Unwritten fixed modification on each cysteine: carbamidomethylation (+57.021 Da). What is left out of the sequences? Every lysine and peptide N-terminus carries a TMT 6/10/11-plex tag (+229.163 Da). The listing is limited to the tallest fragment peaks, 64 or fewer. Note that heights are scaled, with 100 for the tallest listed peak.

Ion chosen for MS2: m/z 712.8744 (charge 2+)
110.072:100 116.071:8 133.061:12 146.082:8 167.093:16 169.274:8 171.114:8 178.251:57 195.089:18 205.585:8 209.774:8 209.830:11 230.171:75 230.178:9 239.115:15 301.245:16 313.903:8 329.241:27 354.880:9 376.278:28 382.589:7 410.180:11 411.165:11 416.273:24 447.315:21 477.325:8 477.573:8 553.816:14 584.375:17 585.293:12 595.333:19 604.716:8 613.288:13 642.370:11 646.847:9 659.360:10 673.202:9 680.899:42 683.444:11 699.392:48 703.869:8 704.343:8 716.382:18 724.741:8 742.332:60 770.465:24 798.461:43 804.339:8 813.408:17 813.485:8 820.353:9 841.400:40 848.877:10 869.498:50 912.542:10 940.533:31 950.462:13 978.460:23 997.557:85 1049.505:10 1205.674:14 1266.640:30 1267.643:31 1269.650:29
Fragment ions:
- 133.061: y1 +N
- 329.241: b1 +V
- 416.273: b2 +S
- 642.370: b4 +PE
- 699.392: b5 +G
- 798.461: b6 +V
- 869.498: b7 +A
- 940.533: b8 +A
- 997.557: b9 +G
- 646.847: b12 2+ +HTG
- 410.180: y4-H2O
- 411.165: y4-NH3
- 301.245: a1
- 770.465: a6
- 912.542: a8
- 703.869: parent-H2O 2+
- 110.072: imm H
- 230.171: tag ion
Interpretation: VSPEGVAAGHTGN
Match confidence: 0.99
Elemental formula: C57[13C]4H98N17[15N]O21 | Calculated mass: 1423.7258 Da | Precursor error: +5.9 ppm | Share of listed intensity explained: 44% | Backbone bonds with an ion: 9 of 12 | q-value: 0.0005 | Taxon: Desulfitobacterium hafniense | Neutral mass: 1423.734 Da | Residues the ladder does not order: P3-E4, H10-G12

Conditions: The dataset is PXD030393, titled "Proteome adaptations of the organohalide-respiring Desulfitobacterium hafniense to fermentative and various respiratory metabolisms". The material is from Desulfitobacterium hafniense DCB-2. Sample details: strain: DCB-2; material: cells; extract: OFF-Gel peptide fraction; fraction: 05. Protein digestion was performed with trypsin. Acquisition details: instrument Orbitrap Fusion Lumos, fragmentation HCD.